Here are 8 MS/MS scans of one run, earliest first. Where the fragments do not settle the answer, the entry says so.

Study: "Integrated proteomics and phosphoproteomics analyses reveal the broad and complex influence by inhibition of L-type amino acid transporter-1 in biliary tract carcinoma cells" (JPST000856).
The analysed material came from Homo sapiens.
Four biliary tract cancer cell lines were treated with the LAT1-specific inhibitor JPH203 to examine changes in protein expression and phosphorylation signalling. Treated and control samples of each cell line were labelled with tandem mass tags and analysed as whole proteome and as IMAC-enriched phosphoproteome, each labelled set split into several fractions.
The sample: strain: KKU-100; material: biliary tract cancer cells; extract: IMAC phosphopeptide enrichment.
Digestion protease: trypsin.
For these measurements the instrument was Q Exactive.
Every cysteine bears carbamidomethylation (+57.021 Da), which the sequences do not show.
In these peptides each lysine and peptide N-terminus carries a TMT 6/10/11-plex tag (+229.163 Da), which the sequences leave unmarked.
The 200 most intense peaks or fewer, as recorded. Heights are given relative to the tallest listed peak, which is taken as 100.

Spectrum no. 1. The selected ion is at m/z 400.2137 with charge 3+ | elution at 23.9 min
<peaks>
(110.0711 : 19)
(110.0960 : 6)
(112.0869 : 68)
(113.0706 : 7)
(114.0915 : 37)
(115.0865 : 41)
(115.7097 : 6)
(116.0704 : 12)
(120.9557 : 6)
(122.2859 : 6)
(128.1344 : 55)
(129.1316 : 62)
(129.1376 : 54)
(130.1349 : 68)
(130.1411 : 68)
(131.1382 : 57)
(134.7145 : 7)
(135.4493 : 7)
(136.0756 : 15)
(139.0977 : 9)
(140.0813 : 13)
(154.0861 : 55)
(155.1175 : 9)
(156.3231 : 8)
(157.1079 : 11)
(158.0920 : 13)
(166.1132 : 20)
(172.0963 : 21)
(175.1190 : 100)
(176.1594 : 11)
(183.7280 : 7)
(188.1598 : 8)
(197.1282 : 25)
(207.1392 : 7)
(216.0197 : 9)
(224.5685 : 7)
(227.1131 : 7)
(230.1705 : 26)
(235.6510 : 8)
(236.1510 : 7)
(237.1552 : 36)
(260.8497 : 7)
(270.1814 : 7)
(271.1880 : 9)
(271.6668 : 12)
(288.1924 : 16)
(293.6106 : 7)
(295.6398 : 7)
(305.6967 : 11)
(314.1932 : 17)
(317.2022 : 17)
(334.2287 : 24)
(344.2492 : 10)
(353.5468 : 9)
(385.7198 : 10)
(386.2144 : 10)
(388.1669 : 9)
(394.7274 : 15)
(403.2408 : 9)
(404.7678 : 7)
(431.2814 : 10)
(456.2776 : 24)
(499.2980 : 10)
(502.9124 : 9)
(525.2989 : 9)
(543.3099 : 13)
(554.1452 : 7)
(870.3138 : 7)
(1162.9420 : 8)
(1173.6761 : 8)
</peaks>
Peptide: not identified

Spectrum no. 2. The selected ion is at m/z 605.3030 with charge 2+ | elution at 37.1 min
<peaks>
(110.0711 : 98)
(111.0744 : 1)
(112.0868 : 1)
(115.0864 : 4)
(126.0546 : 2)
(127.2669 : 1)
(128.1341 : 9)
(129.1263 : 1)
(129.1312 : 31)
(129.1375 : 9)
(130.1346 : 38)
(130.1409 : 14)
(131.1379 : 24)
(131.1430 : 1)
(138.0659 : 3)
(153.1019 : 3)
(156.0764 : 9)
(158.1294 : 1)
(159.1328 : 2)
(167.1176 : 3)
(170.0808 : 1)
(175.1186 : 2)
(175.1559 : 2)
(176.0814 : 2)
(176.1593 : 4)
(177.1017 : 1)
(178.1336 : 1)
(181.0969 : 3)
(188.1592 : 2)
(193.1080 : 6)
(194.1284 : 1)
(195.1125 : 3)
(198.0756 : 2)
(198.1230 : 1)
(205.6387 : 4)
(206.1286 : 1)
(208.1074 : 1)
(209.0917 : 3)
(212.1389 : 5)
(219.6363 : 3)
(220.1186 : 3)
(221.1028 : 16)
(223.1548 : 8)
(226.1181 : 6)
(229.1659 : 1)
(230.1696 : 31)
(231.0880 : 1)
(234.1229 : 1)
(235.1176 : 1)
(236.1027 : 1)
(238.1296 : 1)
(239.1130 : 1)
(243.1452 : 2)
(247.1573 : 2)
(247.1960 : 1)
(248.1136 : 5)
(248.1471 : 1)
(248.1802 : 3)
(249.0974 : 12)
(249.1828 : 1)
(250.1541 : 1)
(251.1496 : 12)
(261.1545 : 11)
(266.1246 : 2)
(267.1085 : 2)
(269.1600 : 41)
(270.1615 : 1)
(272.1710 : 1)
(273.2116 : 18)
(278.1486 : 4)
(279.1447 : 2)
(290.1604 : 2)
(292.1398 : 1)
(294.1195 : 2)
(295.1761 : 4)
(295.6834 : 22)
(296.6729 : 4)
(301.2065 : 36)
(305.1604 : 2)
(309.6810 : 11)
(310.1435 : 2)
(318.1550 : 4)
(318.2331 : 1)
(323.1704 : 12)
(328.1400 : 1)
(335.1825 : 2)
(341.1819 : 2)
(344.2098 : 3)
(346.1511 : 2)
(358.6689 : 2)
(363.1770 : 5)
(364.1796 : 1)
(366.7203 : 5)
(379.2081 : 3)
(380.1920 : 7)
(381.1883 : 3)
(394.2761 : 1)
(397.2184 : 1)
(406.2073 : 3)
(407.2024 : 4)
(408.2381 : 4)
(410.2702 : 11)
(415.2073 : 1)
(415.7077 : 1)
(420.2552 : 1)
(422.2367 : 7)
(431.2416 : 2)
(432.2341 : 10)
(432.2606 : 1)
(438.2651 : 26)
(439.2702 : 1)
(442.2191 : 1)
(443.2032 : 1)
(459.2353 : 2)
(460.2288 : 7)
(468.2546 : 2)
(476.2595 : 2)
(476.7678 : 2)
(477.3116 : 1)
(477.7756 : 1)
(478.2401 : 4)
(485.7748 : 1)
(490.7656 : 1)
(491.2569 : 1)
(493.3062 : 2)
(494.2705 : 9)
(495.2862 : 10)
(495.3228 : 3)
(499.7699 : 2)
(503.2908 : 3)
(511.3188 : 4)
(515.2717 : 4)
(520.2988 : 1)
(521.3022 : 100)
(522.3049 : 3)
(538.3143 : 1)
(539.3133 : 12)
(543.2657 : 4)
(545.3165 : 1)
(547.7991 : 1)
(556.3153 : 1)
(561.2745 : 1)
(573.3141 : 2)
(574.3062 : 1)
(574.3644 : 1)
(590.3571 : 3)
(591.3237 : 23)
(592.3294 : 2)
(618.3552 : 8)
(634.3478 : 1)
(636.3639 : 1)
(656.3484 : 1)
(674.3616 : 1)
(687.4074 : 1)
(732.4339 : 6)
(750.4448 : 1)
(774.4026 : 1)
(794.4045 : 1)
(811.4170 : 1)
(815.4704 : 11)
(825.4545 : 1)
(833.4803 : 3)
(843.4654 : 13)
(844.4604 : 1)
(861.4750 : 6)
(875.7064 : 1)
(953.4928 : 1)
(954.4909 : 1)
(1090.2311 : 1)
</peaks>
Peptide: no peptide assigned

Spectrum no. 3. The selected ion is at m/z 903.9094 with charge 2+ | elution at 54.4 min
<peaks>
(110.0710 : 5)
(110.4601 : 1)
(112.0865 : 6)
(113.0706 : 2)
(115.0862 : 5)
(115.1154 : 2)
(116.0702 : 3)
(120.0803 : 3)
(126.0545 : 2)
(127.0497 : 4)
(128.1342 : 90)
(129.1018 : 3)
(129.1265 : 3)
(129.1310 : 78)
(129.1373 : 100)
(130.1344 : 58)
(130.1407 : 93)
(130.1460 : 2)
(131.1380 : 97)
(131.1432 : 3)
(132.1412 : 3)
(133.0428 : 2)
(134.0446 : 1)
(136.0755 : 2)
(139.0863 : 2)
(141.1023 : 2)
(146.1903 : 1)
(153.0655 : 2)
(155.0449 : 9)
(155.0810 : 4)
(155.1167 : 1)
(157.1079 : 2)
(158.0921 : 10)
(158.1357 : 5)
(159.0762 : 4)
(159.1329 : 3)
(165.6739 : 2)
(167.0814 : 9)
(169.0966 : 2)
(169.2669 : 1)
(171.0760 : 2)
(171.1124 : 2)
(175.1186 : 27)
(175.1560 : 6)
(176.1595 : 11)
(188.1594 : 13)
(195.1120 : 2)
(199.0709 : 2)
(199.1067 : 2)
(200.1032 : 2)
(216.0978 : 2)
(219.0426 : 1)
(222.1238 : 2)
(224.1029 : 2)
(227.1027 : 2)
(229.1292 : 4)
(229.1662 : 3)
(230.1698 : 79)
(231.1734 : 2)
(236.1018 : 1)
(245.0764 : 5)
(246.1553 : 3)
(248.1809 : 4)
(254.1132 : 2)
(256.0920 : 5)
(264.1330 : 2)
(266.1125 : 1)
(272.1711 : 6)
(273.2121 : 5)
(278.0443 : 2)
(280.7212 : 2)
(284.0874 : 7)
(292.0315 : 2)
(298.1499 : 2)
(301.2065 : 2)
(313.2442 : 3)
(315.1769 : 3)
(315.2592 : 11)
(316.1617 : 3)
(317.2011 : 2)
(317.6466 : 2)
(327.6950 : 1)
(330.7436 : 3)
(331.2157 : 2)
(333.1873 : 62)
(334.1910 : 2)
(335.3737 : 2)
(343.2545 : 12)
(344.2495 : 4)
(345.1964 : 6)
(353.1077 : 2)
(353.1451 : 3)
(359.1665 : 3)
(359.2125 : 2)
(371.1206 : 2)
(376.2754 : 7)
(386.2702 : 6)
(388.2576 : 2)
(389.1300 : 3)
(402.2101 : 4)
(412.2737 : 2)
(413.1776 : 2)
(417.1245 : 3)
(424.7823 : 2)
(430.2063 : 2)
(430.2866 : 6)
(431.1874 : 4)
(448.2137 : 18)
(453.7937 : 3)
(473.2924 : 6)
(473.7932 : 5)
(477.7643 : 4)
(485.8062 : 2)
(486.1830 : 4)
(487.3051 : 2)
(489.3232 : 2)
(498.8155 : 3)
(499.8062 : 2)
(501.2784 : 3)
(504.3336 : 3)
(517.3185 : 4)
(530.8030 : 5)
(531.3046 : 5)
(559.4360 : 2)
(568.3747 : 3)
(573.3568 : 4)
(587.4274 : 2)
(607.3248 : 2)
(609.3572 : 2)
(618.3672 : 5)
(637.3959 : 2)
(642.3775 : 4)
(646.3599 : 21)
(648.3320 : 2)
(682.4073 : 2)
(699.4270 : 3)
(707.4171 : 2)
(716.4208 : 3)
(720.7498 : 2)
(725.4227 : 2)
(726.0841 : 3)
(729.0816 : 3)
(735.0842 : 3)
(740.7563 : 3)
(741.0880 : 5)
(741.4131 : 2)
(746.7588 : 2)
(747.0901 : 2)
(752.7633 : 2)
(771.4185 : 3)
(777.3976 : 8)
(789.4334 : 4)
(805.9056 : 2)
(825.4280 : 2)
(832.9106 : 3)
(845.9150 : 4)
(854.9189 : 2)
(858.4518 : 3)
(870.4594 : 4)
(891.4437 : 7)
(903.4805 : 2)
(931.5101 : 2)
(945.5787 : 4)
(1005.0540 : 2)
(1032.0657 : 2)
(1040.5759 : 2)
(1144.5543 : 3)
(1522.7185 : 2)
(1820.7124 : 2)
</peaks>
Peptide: none found

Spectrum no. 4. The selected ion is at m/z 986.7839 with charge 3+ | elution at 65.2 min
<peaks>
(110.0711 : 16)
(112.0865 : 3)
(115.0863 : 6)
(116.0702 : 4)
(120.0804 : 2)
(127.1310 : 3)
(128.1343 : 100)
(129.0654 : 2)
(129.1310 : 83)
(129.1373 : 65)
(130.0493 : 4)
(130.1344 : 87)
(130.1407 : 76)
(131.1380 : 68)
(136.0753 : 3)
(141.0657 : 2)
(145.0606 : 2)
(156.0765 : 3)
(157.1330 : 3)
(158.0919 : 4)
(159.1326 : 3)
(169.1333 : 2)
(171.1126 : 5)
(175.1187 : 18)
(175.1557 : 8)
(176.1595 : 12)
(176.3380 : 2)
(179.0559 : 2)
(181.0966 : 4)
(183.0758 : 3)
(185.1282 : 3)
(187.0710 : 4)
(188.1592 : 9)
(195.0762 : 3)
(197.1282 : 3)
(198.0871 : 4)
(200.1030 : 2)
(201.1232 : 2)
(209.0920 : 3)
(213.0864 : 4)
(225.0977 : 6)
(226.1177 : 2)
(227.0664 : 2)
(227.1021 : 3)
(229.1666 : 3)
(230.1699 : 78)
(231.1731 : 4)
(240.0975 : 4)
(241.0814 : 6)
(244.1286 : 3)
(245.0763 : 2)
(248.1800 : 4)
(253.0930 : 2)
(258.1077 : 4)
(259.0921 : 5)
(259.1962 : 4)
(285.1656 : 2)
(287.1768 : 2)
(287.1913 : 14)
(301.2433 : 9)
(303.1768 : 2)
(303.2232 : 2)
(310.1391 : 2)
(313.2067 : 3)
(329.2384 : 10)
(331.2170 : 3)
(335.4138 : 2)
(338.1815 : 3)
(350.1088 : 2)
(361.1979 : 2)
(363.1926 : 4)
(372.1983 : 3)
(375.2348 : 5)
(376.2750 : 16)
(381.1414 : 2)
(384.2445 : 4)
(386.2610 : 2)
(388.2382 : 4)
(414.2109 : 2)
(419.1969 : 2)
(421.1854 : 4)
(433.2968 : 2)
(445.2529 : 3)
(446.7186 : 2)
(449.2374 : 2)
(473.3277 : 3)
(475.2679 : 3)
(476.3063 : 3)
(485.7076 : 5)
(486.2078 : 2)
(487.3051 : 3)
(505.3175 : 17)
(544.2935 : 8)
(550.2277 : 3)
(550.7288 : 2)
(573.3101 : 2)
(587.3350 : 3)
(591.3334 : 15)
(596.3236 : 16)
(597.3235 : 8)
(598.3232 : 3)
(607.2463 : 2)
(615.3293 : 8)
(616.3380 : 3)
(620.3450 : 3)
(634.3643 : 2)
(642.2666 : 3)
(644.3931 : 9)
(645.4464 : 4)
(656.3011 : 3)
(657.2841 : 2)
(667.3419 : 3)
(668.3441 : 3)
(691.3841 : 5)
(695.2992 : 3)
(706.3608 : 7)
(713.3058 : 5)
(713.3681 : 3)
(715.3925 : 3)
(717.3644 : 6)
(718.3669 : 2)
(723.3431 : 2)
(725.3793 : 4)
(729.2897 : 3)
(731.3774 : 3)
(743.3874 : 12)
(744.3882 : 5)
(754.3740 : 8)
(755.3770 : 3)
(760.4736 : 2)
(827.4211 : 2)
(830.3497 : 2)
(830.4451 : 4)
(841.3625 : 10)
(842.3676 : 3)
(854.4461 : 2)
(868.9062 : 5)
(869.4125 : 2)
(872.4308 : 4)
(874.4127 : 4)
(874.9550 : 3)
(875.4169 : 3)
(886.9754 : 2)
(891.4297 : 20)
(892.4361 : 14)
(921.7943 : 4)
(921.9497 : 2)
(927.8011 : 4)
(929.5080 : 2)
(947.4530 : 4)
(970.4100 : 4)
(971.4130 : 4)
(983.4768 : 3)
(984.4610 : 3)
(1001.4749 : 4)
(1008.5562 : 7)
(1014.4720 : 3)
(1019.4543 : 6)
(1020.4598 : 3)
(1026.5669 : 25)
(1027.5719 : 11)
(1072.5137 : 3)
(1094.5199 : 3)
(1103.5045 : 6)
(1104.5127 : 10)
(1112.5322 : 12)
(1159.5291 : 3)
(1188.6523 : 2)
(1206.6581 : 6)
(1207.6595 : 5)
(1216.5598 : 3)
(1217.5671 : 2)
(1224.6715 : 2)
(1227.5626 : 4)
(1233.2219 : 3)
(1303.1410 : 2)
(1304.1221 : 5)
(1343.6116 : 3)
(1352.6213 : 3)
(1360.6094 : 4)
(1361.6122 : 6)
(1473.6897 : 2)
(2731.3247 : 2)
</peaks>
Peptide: unassigned

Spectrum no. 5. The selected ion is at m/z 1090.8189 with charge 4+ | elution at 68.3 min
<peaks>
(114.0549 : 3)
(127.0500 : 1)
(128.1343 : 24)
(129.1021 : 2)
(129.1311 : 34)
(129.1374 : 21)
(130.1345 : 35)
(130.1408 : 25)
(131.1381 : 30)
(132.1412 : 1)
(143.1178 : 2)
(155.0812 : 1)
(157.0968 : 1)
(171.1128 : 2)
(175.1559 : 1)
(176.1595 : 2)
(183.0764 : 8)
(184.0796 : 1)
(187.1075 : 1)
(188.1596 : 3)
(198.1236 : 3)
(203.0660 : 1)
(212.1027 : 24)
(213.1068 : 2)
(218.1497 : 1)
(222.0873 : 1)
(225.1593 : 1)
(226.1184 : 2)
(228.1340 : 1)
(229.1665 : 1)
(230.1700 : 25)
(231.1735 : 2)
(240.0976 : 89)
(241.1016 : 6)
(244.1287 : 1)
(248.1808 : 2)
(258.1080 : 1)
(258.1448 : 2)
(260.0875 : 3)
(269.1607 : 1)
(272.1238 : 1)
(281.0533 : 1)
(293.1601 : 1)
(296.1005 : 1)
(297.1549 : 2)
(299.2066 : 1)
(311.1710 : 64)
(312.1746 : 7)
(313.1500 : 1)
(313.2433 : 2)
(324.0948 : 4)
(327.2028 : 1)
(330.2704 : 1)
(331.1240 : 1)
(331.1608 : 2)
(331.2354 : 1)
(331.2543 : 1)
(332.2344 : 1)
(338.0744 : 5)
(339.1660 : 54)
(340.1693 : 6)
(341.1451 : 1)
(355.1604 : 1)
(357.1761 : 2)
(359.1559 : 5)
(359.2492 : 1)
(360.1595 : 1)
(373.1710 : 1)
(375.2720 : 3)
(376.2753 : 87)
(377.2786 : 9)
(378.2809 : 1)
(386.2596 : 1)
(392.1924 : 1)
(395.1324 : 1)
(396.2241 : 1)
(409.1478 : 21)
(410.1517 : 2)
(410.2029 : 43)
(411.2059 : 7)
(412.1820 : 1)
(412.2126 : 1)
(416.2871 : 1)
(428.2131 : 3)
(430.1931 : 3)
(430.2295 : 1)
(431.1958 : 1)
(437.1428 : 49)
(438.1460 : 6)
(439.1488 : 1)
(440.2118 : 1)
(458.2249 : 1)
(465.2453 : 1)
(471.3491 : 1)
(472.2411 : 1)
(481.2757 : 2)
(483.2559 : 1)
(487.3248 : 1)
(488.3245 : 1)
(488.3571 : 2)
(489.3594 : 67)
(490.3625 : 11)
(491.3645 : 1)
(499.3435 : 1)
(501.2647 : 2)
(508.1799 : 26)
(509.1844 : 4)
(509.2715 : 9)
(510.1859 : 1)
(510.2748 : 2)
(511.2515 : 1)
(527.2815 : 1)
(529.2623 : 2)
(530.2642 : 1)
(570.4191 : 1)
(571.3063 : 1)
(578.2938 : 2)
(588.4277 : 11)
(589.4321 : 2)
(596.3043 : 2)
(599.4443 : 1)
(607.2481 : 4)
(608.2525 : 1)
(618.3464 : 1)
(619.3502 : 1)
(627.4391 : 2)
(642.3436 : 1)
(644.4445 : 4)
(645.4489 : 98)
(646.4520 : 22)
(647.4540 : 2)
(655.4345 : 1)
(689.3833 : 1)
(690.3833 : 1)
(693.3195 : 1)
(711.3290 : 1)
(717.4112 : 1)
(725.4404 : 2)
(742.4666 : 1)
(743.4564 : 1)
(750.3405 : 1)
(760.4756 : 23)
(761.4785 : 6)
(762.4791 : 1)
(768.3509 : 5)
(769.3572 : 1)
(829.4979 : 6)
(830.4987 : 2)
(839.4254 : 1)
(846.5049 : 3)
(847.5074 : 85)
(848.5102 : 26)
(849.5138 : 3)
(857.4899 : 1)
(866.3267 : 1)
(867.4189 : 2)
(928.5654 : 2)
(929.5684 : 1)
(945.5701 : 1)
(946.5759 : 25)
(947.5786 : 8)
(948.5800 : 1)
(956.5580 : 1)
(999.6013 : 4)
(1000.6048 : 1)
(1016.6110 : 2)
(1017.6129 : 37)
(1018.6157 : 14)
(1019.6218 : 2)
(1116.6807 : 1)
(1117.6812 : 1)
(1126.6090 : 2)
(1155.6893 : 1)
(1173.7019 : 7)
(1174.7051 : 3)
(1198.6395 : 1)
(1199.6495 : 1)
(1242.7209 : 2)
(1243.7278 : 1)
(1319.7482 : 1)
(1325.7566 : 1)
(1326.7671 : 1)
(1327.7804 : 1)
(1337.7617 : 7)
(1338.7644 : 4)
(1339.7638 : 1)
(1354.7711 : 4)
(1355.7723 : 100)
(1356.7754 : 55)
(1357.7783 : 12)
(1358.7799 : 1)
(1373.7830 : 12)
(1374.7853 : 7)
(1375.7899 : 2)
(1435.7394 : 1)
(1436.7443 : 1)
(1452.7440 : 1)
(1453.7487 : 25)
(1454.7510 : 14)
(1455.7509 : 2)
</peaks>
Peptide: unidentified

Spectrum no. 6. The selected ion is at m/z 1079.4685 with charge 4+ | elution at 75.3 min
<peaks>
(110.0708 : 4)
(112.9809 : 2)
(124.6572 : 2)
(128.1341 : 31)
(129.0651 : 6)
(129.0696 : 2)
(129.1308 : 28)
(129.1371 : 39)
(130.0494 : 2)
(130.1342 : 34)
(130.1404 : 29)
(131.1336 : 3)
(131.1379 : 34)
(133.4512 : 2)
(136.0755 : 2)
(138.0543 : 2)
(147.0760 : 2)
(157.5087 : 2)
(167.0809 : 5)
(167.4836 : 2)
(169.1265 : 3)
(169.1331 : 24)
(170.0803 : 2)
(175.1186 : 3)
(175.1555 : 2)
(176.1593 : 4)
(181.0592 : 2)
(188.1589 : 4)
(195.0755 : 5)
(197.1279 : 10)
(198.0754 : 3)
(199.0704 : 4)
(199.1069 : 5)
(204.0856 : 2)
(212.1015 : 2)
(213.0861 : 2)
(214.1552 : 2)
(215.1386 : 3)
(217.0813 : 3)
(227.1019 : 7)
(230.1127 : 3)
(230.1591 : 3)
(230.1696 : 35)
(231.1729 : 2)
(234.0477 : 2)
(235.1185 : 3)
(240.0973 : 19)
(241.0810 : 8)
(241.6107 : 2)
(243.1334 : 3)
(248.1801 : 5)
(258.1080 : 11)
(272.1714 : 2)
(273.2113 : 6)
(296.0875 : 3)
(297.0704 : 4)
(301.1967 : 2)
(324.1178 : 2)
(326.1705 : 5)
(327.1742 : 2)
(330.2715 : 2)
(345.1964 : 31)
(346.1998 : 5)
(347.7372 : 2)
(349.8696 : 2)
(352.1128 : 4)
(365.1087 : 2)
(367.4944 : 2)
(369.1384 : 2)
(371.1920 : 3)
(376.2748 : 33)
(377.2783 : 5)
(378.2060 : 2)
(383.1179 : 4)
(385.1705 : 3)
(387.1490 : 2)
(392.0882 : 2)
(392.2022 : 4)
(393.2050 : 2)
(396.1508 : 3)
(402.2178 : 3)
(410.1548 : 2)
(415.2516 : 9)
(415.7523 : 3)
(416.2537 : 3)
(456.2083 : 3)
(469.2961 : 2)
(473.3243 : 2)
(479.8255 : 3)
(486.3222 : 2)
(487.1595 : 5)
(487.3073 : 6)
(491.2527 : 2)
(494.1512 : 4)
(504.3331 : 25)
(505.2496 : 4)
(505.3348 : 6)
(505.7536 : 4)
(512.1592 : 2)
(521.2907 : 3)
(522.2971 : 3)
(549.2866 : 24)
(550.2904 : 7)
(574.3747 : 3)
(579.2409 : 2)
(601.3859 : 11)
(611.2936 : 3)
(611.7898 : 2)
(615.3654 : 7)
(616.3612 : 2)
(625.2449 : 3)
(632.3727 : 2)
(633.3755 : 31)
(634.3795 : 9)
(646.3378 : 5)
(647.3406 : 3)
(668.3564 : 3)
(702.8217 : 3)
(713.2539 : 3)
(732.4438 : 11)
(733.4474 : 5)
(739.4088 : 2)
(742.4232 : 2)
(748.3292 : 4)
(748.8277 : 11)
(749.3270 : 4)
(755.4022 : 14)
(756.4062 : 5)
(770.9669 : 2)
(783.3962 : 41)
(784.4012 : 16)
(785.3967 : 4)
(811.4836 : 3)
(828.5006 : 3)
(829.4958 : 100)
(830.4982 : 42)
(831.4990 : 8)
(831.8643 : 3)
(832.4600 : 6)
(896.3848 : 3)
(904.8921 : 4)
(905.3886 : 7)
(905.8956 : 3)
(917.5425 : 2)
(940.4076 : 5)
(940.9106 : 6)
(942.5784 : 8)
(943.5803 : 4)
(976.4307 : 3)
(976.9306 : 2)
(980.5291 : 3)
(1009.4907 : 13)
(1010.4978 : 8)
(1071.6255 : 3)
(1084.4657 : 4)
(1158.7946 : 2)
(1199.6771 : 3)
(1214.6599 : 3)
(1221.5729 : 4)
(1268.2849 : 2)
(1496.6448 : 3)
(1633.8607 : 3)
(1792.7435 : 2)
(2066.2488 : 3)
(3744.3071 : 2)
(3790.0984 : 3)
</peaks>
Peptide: unassigned

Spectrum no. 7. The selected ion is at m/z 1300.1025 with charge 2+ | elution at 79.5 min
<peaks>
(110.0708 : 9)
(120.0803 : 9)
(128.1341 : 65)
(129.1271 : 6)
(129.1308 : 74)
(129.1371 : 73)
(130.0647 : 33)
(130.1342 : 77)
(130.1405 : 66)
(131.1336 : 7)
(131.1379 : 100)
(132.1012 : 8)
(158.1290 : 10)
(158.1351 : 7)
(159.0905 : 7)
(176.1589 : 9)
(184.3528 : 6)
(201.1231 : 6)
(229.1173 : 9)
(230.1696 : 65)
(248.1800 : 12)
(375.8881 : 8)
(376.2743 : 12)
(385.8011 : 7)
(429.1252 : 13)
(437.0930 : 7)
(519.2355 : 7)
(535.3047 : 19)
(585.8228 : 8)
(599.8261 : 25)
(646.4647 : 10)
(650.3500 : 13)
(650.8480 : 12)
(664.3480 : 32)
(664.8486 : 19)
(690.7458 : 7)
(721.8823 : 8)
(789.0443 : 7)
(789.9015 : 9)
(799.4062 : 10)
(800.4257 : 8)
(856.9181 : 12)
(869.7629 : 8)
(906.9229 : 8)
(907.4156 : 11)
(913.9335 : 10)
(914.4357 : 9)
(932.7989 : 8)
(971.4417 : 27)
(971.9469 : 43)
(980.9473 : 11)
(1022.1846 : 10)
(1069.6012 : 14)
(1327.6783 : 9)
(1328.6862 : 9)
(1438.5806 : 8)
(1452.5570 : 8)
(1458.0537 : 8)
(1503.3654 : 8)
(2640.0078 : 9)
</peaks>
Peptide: no confident match

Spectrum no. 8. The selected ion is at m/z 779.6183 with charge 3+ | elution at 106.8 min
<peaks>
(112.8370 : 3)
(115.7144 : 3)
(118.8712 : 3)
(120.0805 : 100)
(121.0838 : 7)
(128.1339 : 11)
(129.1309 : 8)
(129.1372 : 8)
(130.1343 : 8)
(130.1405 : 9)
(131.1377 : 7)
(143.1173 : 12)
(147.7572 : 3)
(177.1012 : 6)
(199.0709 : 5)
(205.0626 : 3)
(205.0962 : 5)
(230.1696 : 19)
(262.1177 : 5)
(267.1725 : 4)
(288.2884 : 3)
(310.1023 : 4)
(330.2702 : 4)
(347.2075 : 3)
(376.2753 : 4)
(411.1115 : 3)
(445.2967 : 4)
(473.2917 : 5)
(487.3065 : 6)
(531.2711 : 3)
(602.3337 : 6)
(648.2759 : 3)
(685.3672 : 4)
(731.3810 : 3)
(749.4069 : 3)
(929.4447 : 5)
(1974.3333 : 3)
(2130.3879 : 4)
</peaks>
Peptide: unassigned